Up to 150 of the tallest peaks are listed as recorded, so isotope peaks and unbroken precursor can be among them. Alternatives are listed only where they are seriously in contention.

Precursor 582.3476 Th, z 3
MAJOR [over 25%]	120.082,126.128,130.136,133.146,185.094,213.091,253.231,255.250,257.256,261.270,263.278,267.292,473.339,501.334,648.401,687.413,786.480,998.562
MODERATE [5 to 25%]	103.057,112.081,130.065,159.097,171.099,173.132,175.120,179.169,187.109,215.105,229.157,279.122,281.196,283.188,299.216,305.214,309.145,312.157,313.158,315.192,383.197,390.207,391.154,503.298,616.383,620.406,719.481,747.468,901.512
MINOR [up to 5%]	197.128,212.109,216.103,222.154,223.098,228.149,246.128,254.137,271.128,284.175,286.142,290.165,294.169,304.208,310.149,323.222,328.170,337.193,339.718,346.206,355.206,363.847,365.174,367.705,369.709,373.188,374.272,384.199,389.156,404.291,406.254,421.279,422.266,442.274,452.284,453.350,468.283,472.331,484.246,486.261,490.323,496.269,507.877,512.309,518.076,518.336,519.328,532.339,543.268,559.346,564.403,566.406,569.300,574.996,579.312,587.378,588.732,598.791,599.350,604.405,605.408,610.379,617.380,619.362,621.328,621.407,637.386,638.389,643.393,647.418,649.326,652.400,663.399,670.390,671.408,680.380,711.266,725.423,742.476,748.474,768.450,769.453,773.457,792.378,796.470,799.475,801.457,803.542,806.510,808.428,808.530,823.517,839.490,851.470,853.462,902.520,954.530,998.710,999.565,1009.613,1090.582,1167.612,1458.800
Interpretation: [TMTpro]-PVFVPDVALITNR - 99%
Bond coverage: 10 of 12
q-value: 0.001
Precursor neutral mass: 1744.021 Da
Order not shown by the fragments: P1-V2, T11-N12
Ions assigned: 120.082 Imm-F, 126.128 reporter ion, 130.136 reporter ion, 133.146 reporter ion, 175.120 y1, 305.214 intact tag, 312.157 VPD internal, 373.188 y3-NH3, 374.272 a1, 390.207 y3, 473.339 a2, 486.261 y4-NH3, 501.334 b2, 503.298 y4, 599.350 y5-NH3, 616.383 y5, 620.406 a3, 621.407 a3 iso1, 648.401 b3, 670.390 y6-NH3, 687.413 y6, 747.468 b4, 748.474 b4 iso1, 786.480 y7, 901.512 y8, 902.520 y8 iso1, 998.562 y9, 999.565 y9 iso1

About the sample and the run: The biological source of the sample is Cricetulus griseus. Conditions of this sample: run type: fraction series; strain: CHO-K1 GS; material: cells; extract: tryptic peptides, high pH reversed-phase fraction; fraction: fraction 4. The peptides come from proteins digested with trypsin. Instrument | timsTOF Pro.